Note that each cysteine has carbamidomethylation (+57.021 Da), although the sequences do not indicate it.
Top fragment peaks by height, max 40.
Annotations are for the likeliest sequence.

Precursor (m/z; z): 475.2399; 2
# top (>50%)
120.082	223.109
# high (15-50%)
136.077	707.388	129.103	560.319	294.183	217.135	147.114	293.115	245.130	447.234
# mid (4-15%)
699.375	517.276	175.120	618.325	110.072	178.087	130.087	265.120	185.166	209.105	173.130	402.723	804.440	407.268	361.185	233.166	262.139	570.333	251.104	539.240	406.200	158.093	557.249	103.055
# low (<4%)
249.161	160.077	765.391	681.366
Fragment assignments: 120.082 -> F immonium | 129.103 -> y1-H2O | 130.087 -> y1-NH3 | 136.077 -> Y immonium | 147.114 -> y1 | 223.109 -> a2 | 251.104 -> b2 | 265.120 -> YE-CO internal | 293.115 -> YE internal | 294.183 -> y2 | 406.200 -> EYL internal | 407.268 -> y3 | 570.333 -> y4 | 681.366 -> y5-H2O | 699.375 -> y5
Top hit: SYEYLFK
Confidence in the match: 0.99
Competing matches: nothing close
PTMs: none | Formula: C47H64N8O13 | Theoretical neutral mass: 948.4593 Da | Share of listed intensity explained: 59% | Cleavages seen: 5 of 6 | Organism: Candida albicans | Residues the ladder does not order: S1-Y2

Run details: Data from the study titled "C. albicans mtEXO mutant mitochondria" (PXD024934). The sample analysed here came from Candida albicans. The enzyme used for digestion was trypsin. The mass spectrometer used was LTQ Orbitrap Elite, with HCD as the fragmentation method.